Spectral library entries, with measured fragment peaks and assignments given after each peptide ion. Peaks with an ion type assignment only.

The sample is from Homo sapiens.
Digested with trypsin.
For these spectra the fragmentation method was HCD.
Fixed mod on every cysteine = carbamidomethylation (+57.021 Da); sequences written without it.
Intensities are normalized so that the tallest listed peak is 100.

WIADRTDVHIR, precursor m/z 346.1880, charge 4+
110.071: 21 (imm(H)); 159.091: 46 (imm(W)); 175.118: 14 (y1+); 185.127: 1 (internal IA)
213.134: 31 (y3++); 237.135: 2 (internal VH); 262.668: 24 (y4++); 271.174: 2 (y2-NH3+)
272.174: 8 (a2+); 288.202: 25 (y2+); 299.505: 2 (y7+++); 337.848: 15 (y8+++)
341.931: 11 (precursor-NH3++++); 342.183: 11 (precursor-NH3++++ M+1); 361.527: 23 (y9+++); 370.707: 1 (y6++)
373.180: 2 (internal DRT); 399.221: 11 (y10+++); 421.197: 2 (b7-NH3++); 425.261: 21 (y3+)
448.756: 7 (y7++); 470.729: 1 (b8-NH3++); 488.208: 6 (internal DRTD); 497.756: 4 (y8-NH3++)
506.267: 17 (y8++); 524.328: 4 (y4+); 532.783: 3 (y9-H2O++); 533.271: 10 (y9-NH3++)
541.787: 100 (y9++); 639.355: 3 (y5+); 740.396: 2 (y6+)
Confidence: 0.99

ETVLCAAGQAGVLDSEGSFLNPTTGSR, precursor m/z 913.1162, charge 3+
101.072: 2 (imm(Q)); 120.082: 17 (imm(F)); 129.067: 2 (internal AG); 133.044: 1 (imm(C(cam)))
175.120: 5 (y1+); 186.088: 2 (internal GQ); 187.072: 2 (internal EG); 199.072: 2 (internal SE-H2O)
201.124: 2 (internal TV); 203.067: 2 (internal DS); 213.088: 6 (b2-H2O+); 217.083: 3 (internal SE)
228.135: 2 (internal LN); 229.119: 2 (internal LD); 231.099: 2 (b2+); 235.109: 2 (internal SF)
257.125: 2 (internal AGQ); 262.152: 2 (y2+); 274.104: 3 (internal SEG); 303.113: 1 (internal CAA)
312.156: 11 (b3-H2O+); 319.173: 7 (y3+); 330.167: 9 (b3+); 373.192: 1 (internal VLC)
375.204: 2 (internal FLN); 415.257: 2 (a4+); 420.222: 8 (y4+); 425.241: 5 (b4-H2O+)
443.252: 5 (b4+); 521.270: 5 (y5+); 585.273: 5 (b5-H2O+); 600.313: 3 (y6-H2O+)
603.283: 6 (b5+); 618.323: 100 (y6+); 656.310: 7 (b6-H2O+); 674.321: 7 (b6+)
714.356: 3 (y7-H2O+); 715.340: 2 (y7-NH3+); 727.347: 8 (b7-H2O+); 732.367: 72 (y7+)
745.358: 10 (b7+); 784.370: 3 (b8-H2O+); 802.380: 3 (b8+); 845.451: 49 (y8+)
930.439: 9 (b9+); 983.468: 4 (b10-H2O+); 992.520: 21 (y9+); 1001.477: 10 (b10+)
1040.488: 3 (b11-H2O+); 1058.497: 11 (b11+); 1079.552: 11 (y10+); 1118.563: 2 (y11-H2O+)
1136.574: 33 (y11+); 1139.556: 3 (b12-H2O+); 1157.567: 10 (b12+); 1265.617: 6 (y12+)
1270.652: 4 (b13+); 1352.650: 7 (y13+); 1385.680: 2 (b14+); 1449.665: 2 (y14-H2O+)
1467.676: 7 (y14+); 1580.759: 3 (y15+)
Confidence: 0.99

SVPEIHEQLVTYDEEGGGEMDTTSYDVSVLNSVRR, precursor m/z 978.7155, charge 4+
110.072: 8 (imm(H)); 136.077: 22 (imm(Y)); 159.114: 46 (a2+); 175.120: 13 (y1+)
187.072: 10 (internal EG); 187.109: 11 (b2+); 217.083: 6 (internal DT); 227.104: 18 (internal PE)
237.124: 25 (internal TY-CO); 241.083: 9 (internal EE-H2O); 244.094: 3 (internal EGG); 245.077: 18 (internal DE)
251.104: 3 (internal SY); 259.094: 6 (internal EE); 265.120: 10 (internal TY); 267.110: 3 (internal HE)
279.099: 15 (internal YD); 340.189: 4 (internal PEI); 374.122: 14 (internal DEE); 377.160: 6 (internal HEQ-H2O)
380.149: 22 (internal TYD); 380.192: 4 (internal EIH); 395.170: 3 (internal HEQ); 408.142: 7 (internal YDE)
477.248: 7 (internal PEIH); 508.258: 10 (internal IHEQ); 509.189: 6 (internal TYDE); 606.291: 15 (internal PEIHE)
727.423: 8 (y6-NH3+); 734.352: 28 (internal PEIHEQ); 748.404: 11 (y13++); 789.920: 4 (y14-H2O++)
792.390: 3 (b7+); 798.925: 71 (y14++); 847.435: 37 (y15-H2O++); 856.434: 32 (y15++)
912.952: 3 (y16-H2O++); 913.519: 6 (y8-NH3+); 920.456: 10 (b8+); 921.958: 44 (y16++)
986.482: 17 (y17++); 1014.997: 33 (y18++); 1029.621: 24 (y9+); 1033.536: 19 (b9+)
1043.506: 33 (y19++); 1044.000: 46 (y19++ M+1); 1063.012: 3 (y20-H2O++); 1063.503: 10 (y20-NH3++)
1072.016: 100 (y20++); 1114.597: 6 (b10-H2O+); 1127.528: 11 (y21-H2O++); 1128.033: 18 (y21-NH3++)
1132.609: 19 (b10+); 1136.534: 22 (y21++); 1192.039: 7 (y22-H2O++); 1192.560: 15 (y22-NH3++)
1201.066: 8 (y22++); 1215.637: 7 (b11-H2O+); 1250.064: 3 (y23-NH3++); 1258.576: 10 (y23++)
1390.632: 3 (y25++)
Confidence: 0.99

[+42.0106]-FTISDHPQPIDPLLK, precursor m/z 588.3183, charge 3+
110.071: 14 (imm(H)); 120.081: 9 (imm(F)); 129.103: 7 (y1-H2O+); 130.085: 6 (y1-NH3+)
147.113: 19 (y1+); 162.091: 100 (a1+); 183.149: 7 (internal PI-CO); 187.143: 5 (y3++)
197.128: 2 (internal TI-H2O); 198.123: 3 (internal PQ-CO); 211.144: 8 (internal PI); 215.138: 4 (internal TI)
226.119: 13 (internal PQ); 242.185: 3 (y2-H2O+); 260.197: 20 (y2+); 263.139: 25 (a2+)
273.124: 17 (b2-H2O+); 291.134: 16 (b2+); 324.226: 4 (internal PLL); 326.172: 11 (internal PID)
340.125: 6 (internal SDH); 372.170: 3 (b6++); 386.206: 2 (b3-H2O+); 453.211: 5 (internal ISDH)
470.334: 42 (y4+); 484.727: 3 (b8++); 510.809: 6 (y9++); 551.280: 7 (internal PQPID)
579.339: 3 (y10++); 585.362: 5 (y5+); 606.274: 2 (b5+); 647.312: 6 (b11++)
649.396: 3 (internal PIDPLL); 680.364: 13 (y12++); 736.906: 21 (y13++); 743.343: 4 (b6+)
787.436: 15 (y14++); 795.499: 20 (y7+); 923.564: 3 (y8+); 968.453: 4 (b8+)
1020.604: 16 (y9+); 1293.612: 7 (b11+)
Confidence: 0.99